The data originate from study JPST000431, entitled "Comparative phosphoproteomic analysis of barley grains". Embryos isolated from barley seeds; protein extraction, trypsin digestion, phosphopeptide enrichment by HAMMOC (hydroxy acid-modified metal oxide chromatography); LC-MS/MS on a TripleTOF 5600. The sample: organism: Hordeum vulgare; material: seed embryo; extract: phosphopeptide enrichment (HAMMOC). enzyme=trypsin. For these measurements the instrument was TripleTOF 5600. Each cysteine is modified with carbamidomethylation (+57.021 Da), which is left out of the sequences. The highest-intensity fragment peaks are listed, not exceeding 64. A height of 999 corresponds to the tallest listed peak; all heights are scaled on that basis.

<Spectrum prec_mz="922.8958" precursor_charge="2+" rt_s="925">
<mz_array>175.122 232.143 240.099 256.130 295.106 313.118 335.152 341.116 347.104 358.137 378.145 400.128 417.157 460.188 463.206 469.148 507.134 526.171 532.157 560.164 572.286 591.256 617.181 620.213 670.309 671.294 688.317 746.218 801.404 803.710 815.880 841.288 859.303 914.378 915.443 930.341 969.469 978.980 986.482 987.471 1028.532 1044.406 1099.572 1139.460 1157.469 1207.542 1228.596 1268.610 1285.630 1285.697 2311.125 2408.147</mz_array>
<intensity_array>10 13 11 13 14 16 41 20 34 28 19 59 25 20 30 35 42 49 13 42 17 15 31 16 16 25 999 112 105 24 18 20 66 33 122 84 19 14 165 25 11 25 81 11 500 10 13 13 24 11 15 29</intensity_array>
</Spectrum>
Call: [-17.0265]-QQCCGELANIPQQCR
Posterior probability: 0.99
Formula: C72H117N25O26S3; Mass error: +0.4 ppm; Bond coverage: 13 of 14; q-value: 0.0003
Assigned peaks: 175.122 -> y1, 240.099 -> b2, 335.152 -> y2, 347.104 -> internal CGE, 400.128 -> b3, 417.157 -> internal QQC, 460.188 -> internal CGEL, 463.206 -> y3, 507.134 -> internal CCGE, 560.164 -> b4, 591.256 -> y4, 617.181 -> b5, 671.294 -> y5-NH3, 688.317 -> y5, 746.218 -> b6, 801.404 -> y6, 841.288 -> b7-H2O, 859.303 -> b7, 914.378 -> precursor-NH3++, 915.443 -> y7, 930.341 -> b8, 969.469 -> y8-NH3, 986.482 -> y8, 1044.406 -> b9, 1099.572 -> y9, 1139.460 -> b10-H2O, 1157.469 -> b10, 1228.596 -> y10, 1268.610 -> y11-NH3, 1285.630 -> y11